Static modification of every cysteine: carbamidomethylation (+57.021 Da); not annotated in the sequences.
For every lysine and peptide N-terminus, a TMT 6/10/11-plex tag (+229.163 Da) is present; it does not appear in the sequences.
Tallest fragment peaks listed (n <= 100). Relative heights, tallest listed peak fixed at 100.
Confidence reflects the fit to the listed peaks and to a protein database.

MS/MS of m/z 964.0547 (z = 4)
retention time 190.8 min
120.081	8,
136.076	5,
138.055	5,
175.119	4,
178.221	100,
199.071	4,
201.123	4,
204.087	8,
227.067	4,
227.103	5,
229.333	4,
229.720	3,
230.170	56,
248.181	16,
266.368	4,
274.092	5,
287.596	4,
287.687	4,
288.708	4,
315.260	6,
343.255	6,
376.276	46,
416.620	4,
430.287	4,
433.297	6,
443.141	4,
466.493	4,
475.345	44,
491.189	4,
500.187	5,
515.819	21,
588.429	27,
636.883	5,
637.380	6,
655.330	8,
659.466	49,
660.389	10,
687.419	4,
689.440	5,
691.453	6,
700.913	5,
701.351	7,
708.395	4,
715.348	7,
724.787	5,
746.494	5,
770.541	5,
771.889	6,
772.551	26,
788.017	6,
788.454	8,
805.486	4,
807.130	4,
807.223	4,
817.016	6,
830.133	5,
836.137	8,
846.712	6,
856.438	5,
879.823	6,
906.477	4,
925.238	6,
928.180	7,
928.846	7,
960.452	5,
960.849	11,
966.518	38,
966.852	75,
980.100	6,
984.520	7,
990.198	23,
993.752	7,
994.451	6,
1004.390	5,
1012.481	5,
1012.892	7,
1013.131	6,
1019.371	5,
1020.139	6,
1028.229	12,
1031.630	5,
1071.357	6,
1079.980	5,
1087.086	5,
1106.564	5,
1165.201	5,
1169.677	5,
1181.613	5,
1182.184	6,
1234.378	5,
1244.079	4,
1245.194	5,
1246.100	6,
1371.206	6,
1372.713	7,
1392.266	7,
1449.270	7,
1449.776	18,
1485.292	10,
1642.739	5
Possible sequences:
* ISQKDIEQSIKSETSGSFEDALLAIVK (0.99)
Molecular formula: C160[13C]16H294N36[15N]4O54; Calculated mass: 3852.1907 Da; Mass error: -0.3 ppm; Explained intensity: 48%; Bond coverage: 15 of 26; Protein: Annexin A4 (Anxa4, P97429); Residues: 215-241; Precursor neutral mass: 3852.190 Da; Order not fixed by the main ion series: Q3-D5, I6-E7, S9-G16, F18-E19
Fragment matches:
120.081: imm(F)
230.170: tag ion
315.260: a1
343.255: b1
376.276: y1
430.287: b2
475.345: y2
515.819: b5 2+
588.429: y3
636.883: b7 2+
637.380: b7 2+ isotope
659.466: y4
700.913: b8 2+
772.551: y5
807.130: b16 3+
836.137: b17 3+
928.180: b19 3+
966.518: b20 3+
966.852: b20 3+ isotope
990.198: b21 3+
1245.194: b17-NH3 2+
1449.270: b20 2+
1449.776: b20 2+ isotope

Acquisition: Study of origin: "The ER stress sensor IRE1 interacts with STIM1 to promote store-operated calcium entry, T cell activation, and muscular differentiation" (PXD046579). Sample source (organism): Mus musculus. Digestion protease: trypsin. Acquisition: HCD on Orbitrap Fusion Lumos.